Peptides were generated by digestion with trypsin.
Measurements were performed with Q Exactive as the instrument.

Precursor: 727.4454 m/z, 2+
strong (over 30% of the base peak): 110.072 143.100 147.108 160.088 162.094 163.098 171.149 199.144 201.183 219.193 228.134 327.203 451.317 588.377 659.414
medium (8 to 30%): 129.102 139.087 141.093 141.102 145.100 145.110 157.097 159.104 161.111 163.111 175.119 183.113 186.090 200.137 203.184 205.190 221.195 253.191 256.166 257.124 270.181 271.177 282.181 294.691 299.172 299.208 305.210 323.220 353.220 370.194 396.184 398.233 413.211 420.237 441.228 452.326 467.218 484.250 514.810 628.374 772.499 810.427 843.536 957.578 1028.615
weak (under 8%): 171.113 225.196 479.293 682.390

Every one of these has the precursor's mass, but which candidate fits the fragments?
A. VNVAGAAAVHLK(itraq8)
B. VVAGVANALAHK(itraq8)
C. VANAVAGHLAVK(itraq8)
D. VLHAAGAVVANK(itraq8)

B: VVAGVANALAHK(itraq8). Totals of matched b and y ions: 1 for A, 14 for B, 2 for C and 1 for D.

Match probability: 99%
Ion assignments:
y1: 451.317
y2: 588.377
y3: 659.414
y4: 772.499
y5: 843.536
y6: 957.578
y6++: 479.293
y7: 1028.615
y7++: 514.810
y10++: 628.374
b2: 199.144
b3: 270.181
b4: 327.203
b8: 682.390
a2: 171.149
a4: 299.208
internal VAG: 228.134
internal ALA: 256.166
internal ANA: 257.124
internal NAL: 299.172
imm(H): 110.072
whole tag: 305.210